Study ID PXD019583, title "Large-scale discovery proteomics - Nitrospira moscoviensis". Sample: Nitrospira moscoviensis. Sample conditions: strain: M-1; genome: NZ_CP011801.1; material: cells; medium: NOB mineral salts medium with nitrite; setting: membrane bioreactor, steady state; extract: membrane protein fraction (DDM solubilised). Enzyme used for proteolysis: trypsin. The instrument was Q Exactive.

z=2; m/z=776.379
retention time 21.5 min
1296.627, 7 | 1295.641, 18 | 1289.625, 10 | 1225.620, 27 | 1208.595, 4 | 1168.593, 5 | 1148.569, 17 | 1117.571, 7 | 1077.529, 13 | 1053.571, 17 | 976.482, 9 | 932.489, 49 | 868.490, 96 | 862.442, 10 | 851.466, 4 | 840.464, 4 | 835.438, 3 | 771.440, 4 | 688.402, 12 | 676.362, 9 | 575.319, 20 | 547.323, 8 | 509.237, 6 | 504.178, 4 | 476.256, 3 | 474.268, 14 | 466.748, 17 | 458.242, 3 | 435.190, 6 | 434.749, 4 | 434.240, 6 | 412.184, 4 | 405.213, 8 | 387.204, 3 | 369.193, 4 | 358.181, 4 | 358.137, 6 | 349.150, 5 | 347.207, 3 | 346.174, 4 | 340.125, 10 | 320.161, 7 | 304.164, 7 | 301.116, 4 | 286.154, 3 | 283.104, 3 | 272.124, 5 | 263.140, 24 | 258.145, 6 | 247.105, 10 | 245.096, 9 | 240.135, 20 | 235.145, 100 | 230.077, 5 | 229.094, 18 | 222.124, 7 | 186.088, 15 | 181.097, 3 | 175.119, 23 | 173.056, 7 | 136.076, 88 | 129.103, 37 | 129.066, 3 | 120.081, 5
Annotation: 175.119 (y1 +R) | 304.164 (y2 +E) | 474.268 (y4 +GL) | 575.319 (y5 +T) | 688.402 (y6 +I) | 835.438 (y7 +M[+15.9949]) | 932.489 (y8 +P) | 466.748 (y8^2) | 1117.571 (y10 +GQ) | 1289.625 (y12 +GD) | 263.140 (b2 +YV) | 320.161 (b3 +G) | 435.190 (b4 +D) | 286.154 (y2-H2O) | 771.440 (y7-CH4SO) | 868.490 (y8-CH4SO) | 434.749 (y8-CH4SO^2) | 1053.571 (y10-CH4SO) | 1168.593 (y11-CH4SO) | 1225.620 (y12-CH4SO) | 235.145 (a2) | 173.056 (internal-GD) | 186.088 (internal-GQ) | 230.077 (internal-GDG) | 245.096 (internal-PM[+15.9949]) | 272.124 (internal-VGD) | 301.116 (internal-DGQ) | 358.137 (internal-GDGQ) | 358.181 (internal-PM[+15.9949]I) | 136.076 (imm Y)
Best candidate: YVGDGQPM[+15.9949]ITGLER
Confidence: 99%
PTMs: oxidation on M8 | Elemental formula: C66H106N18O23S | Calculated monoisotopic mass: 1550.7399 Da | Matched intensity: 68%
Probable co-eluting peptide: EKFATNWELSTAR (2+), giving 258.145 (b2) | 347.207 (y3) | 405.213 (b3) | 434.240 (y4) | 547.323 (y5) | 676.362 (y6) | 862.442 (y7) | 976.482 (y8) | 1148.569 (y10) | 1295.641 (y11)